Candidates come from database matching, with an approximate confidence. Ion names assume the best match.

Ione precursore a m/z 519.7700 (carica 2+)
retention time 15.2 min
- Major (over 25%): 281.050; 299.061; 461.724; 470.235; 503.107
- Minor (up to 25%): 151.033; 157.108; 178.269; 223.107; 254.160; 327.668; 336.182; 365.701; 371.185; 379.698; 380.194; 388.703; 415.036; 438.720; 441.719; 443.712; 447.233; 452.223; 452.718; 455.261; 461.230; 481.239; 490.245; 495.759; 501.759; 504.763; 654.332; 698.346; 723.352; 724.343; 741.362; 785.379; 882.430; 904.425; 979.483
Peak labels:
- 698.346: y6
- 785.379: y7
- 882.430: y8
- 441.719: y8(2+)
- 254.160: b2
- 336.182: b6(2+)
- 379.698: b7(2+)
- 461.230: b8(2+)
- 654.332: b6-NH3
- 327.668: b6-NH3(2+)
- 741.362: b7-NH3
- 371.185: b7-NH3(2+)
- 904.425: b8-NH3
- 452.223: b8-H2O(2+)
- 452.718: b8-NH3(2+)
Suggested sequence: RPSSSRSYV
Est. probability: 0.99
Elemental formula: C43H71N15O15
Error: +0.0 ppm
Source protein: Vimentin (VIM, P08670)
Residues: 23-31
Taxon: Homo sapiens
Neutral mass: 1037.525 Da
Residues whose order the peaks leave open: S4-R6

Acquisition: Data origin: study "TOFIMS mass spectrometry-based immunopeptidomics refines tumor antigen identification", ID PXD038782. Species: Homo sapiens. Recorded for this sample: extract: HLA ligand immunoaffinity purification; method: Orbitrap Fusion Lumos DDA. The spectra come from peptides that were not subjected to protease digestion. The technique used to fragment the peptides was CID.